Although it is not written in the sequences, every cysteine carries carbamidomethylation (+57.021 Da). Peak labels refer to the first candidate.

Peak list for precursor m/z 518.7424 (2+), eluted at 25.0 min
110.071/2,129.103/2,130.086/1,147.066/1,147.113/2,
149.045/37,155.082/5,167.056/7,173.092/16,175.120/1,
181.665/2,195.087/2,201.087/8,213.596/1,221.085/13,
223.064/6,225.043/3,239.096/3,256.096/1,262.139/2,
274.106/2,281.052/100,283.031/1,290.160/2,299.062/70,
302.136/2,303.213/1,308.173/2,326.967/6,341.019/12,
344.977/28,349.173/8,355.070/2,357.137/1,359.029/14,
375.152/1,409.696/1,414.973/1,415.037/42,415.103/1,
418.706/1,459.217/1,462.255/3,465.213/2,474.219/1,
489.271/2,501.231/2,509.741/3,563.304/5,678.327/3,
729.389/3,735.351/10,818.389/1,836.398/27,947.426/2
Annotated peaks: {"y(1)-H2O+": 129.103, "y(1)-NH3+": 130.086, "y(1)+": 147.113, "a(2)+": 173.092, "b(2)+": 201.087, "y(2)+": 262.139, "TGD internal": 274.106, "b(3)+": 302.136, "y(3)+": 349.173, "TGDT internal": 375.152, "y(8)-H2O++": 409.696, "y(8)++": 418.706, "y(4)+": 462.255, "y(9)-H2O++": 474.219, "p-H2O++": 509.741, "y(5)+": 563.304, "y(6)+": 678.327, "y(7)+": 735.351, "y(8)-H2O+": 818.389, "y(8)+": 836.398, "y(9)-H2O+": 947.426}
ID: AETGDTLSDK (near certain, 99%)
Modified residues: none | Elemental formula: C41H69N11O20 | Mass error: -1.7 ppm | Backbone bonds with an ion: 8 of 9 | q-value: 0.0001 | Species: Mycobacterium tuberculosis | Observed mass: 1035.470 Da | Order not fixed by the main ion series: A1-E2

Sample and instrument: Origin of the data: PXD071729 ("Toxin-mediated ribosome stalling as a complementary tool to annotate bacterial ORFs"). Taxonomy: Mycobacterium tuberculosis H37Rv. Digestion: trypsin. Instrument of acquisition: Orbitrap Eclipse.